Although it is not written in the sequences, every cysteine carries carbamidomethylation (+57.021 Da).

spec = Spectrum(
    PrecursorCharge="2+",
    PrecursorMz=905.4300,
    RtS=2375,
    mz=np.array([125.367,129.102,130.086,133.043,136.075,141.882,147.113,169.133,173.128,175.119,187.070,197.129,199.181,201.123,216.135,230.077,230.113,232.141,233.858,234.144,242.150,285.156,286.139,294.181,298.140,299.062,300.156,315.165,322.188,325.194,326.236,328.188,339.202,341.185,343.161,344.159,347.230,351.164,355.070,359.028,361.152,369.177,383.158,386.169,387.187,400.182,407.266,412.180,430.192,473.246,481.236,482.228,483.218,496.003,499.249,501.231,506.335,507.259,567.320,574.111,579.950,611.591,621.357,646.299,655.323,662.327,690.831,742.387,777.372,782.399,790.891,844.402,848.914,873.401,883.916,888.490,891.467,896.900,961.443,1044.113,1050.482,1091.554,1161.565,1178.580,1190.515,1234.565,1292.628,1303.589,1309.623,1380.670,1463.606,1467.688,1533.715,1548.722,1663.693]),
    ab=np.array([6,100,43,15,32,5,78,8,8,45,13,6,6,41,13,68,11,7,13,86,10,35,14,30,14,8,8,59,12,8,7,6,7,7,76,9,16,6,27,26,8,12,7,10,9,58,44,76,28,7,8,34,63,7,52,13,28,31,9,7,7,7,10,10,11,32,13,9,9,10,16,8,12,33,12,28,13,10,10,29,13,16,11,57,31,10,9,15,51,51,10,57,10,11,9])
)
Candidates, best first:
- (+43.01)-ADLSAMSAERDLCLSK, 99%
Molecular formula: C72H124N22O28S2 | Precursor error: +3.2 ppm | Cleavages seen: 12 of 15 | Protein match: Serpin B9 (SERPINB9, P50453) | Taxon: Homo sapiens | Neutral mass: 1808.845 Da | Stretches of unproven order: A1-D2, A8-E9, R10-D11
Marked peaks: y1 at 147.113 | y2 at 234.144 | y3 at 347.230 | y4 at 507.259 | y7 at 891.467 | y9 at 1091.554 | y10 at 1178.580 | y11 at 1309.623 | y11^2 at 655.323 | y12 at 1380.670 | y12^2 at 690.831 | y13 at 1467.688 | y14^2 at 790.891 | b2 at 230.077 | b3 at 343.161 | b4 at 430.192 | b5 at 501.231 | b11 at 1190.515 | b12 at 1303.589 | b13 at 1463.606 | y1-H2O at 129.102 | y1-NH3 at 130.086 | y2-H2O at 216.135 | y10-NH3 at 1161.565 | b4-H2O at 412.180 | b5-H2O at 483.218 | a3 at 315.165 | p-NH3^2 at 896.900 | internal LS-CO at 173.128 | internal LS at 201.123 | internal CLS at 361.152 | internal DLSA at 387.187 | immonium C(cam) at 133.043

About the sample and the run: The sample comes from Homo sapiens. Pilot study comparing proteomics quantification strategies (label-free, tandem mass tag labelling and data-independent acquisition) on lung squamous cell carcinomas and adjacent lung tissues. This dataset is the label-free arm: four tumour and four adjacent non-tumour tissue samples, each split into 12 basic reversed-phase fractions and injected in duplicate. Experimental condition: material: lung tissue; clinical group: adjacent non-tumor lung; method: label-free LC-MS/MS, Q Exactive, basic reversed-phase fractionation; fraction: bRPLC fraction 12. Cleavage enzyme: trypsin. Fragmentation type: HCD.